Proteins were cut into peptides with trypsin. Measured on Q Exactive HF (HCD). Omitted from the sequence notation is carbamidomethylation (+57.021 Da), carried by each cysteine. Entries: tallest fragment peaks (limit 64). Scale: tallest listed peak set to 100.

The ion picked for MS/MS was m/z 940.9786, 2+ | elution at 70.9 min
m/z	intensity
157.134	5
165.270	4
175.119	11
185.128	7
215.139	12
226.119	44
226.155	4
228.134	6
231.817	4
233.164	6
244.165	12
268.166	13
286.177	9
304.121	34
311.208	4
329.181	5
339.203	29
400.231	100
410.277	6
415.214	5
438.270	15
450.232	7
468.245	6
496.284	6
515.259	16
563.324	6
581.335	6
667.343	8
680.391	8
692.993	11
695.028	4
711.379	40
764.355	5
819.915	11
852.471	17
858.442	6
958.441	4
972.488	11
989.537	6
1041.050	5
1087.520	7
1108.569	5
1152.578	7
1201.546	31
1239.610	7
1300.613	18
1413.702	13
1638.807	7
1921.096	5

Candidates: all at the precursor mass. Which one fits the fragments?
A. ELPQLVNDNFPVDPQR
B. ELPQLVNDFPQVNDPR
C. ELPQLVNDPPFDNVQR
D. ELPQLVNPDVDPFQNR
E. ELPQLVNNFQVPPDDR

Select A (ELPQLVNDNFPVDPQR). Matched fragment ions of the b and y series: 15 for A, 11 for B, 11 for C, 10 for D and 10 for E.

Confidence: confident, 99%
Ions assigned:
ion	m/z
y3	400.231
internal-PQ	226.119
y6	711.379
y10	1201.546
internal-LPQ	339.203
y11	1300.613
y4	515.259
internal-PQLV	438.270
y12	1413.702
a2	215.139
y1	175.119
y14(2+)	819.915
y8	972.488
internal-PQLVND	667.343
b6	680.391
y14	1638.807
b4-H2O	450.232
y9	1087.520
b10-H2O	1152.578
y7	858.442
b4	468.245
b5	581.335
b5-H2O	563.324
Another precursor seems to contribute: LATLNVQGQEFESGGSVIHPLNLHMK (3+, m/z 940.49): b2 185.128, b3 286.177, y3 415.214, y7 852.471, y8 989.537